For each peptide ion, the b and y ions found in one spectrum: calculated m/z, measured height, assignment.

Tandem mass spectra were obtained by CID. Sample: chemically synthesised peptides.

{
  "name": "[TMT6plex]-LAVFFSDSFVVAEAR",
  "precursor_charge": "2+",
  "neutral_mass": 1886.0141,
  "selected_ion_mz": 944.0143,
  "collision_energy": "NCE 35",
  "peak_list": [[343.25, 28, "b1"], [375.20, 1, "y3"], [414.29, 44, "b2"], [446.24, 4, "y4"], [513.36, 48, "b3"], [540.77, 2, "y10^2+"], [545.30, 5, "y5"], [614.30, 2, "y11^2+"], [644.37, 4, "y6"], [660.43, 41, "b4"], [737.37, 1, "y13^2+"], [772.89, 3, "y14^2+"], [791.44, 6, "y7"], [807.50, 27, "b5"], [878.47, 100, "y8"], [894.53, 17, "b6"], [993.50, 14, "y9"], [1009.56, 47, "b7"], [1080.53, 34, "y10"], [1096.59, 9, "b8"], [1227.60, 46, "y11"], [1243.66, 10, "b9"], [1342.72, 17, "b10"], [1374.67, 69, "y12"], [1441.79, 11, "b11"], [1473.74, 27, "y13"], [1512.83, 7, "b12"], [1544.77, 35, "y14"], [1641.87, 10, "b13"], [1712.91, 4, "b14"]]
}

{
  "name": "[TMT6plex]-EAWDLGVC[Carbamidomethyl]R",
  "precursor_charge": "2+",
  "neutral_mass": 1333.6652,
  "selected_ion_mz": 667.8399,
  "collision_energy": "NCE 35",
  "peak_list": [[335.15, 1, "y2"], [359.21, 9, "b1"], [430.25, 7, "b2"], [491.24, 3, "y4"], [604.32, 100, "y5"], [616.33, 4, "b3"], [719.35, 4, "y6"], [731.36, 100, "b4"], [844.44, 5, "b5"], [901.46, 10, "b6"], [905.43, 6, "y7"], [976.47, 12, "y8"], [1000.53, 11, "b7"], [1160.56, 4, "b8"]]
}

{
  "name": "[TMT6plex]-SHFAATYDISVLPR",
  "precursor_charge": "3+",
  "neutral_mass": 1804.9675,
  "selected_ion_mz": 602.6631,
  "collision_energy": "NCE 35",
  "peak_list": [[175.12, 1, "y1"], [227.63, 1, "b2^2+"], [272.17, 21, "y2"], [301.17, 18, "b3^2+"], [336.69, 38, "b4^2+"], [342.72, 1, "y6^2+"], [372.21, 24, "b5^2+"], [385.26, 34, "y3"], [400.24, 3, "y7^2+"], [422.73, 35, "b6^2+"], [454.26, 24, "b2"], [481.77, 13, "y8^2+"], [484.32, 31, "y4"], [504.26, 10, "b7^2+"], [532.29, 2, "y9^2+"], [561.77, 100, "b8^2+"], [571.36, 81, "y5"], [618.32, 47, "b9^2+"], [661.83, 40, "b10^2+"], [672.37, 10, "b4"], [676.86, 1, "y12^2+"], [684.44, 34, "y6"], [711.37, 13, "b11^2+"], [743.40, 10, "b5"], [767.91, 41, "b12^2+"], [799.47, 52, "y7"], [816.44, 2, "b13^2+"], [844.45, 6, "b6"], [962.53, 21, "y8"], [1007.51, 1, "b7"], [1063.58, 10, "y9"], [1122.54, 3, "b8"], [1134.62, 7, "y10"], [1205.65, 1, "y11"]]
}

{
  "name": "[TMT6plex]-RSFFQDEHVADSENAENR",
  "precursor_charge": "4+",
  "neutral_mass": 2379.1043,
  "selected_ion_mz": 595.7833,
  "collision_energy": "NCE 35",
  "peak_list": [[289.16, 8, "y2"], [418.20, 9, "y3"], [426.21, 48, "b8^3+"], [448.25, 1, "b5^2+"], [459.24, 35, "b9^3+"], [473.30, 1, "b2"], [482.92, 39, "b10^3+"], [489.24, 11, "y4"], [503.22, 1, "y9^2+"], [505.77, 42, "b6^2+"], [521.26, 71, "b11^3+"], [538.56, 1, "y14^3+"], [550.27, 18, "b12^3+"], [552.75, 5, "y10^2+"], [570.29, 18, "b7^2+"], [587.59, 22, "y15^3+"], [603.28, 17, "y5"], [631.30, 27, "b14^3+"], [638.82, 100, "b8^2+"], [654.98, 19, "b15^3+"], [685.80, 14, "y12^2+"], [688.35, 13, "b9^2+"], [697.99, 10, "b16^3+"], [723.87, 4, "b10^2+"], [732.33, 7, "y6"], [736.00, 2, "b17^3+"], [743.31, 1, "y13^2+"], [781.38, 10, "b11^2+"], [819.36, 15, "y7"], [824.90, 2, "b12^2+"], [880.88, 1, "y15^2+"], [889.42, 4, "b13^2+"], [934.39, 19, "y8"], [946.44, 1, "b14^2+"], [1005.42, 19, "y9"], [1104.49, 2, "y10"]]
}

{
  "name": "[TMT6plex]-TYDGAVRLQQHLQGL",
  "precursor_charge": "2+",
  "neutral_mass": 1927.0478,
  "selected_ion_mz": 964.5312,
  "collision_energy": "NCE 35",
  "peak_list": [[331.22, 3, "b1"], [494.28, 8, "b2"], [567.32, 5, "y5"], [609.31, 95, "b3"], [617.34, 3, "b9^2+"], [660.38, 3, "y12^2+"], [666.33, 3, "b4"], [681.37, 5, "b10^2+"], [695.38, 5, "y6"], [717.89, 3, "y13^2+"], [737.37, 11, "b5"], [749.90, 68, "b11^2+"], [799.43, 3, "y14^2+"], [806.44, 62, "b12^2+"], [836.44, 8, "b6"], [870.47, 92, "b13^2+"], [898.98, 62, "b14^2+"], [936.53, 11, "y8"], [992.54, 5, "b7"], [1092.63, 8, "y9"], [1105.62, 3, "b8"], [1191.70, 3, "y10"], [1233.68, 11, "b9"], [1262.73, 3, "y11"], [1319.75, 100, "y12"], [1361.74, 14, "b10"], [1434.78, 5, "y13"], [1498.80, 3, "b11"], [1597.84, 5, "y14"], [1611.88, 3, "b12"]]
}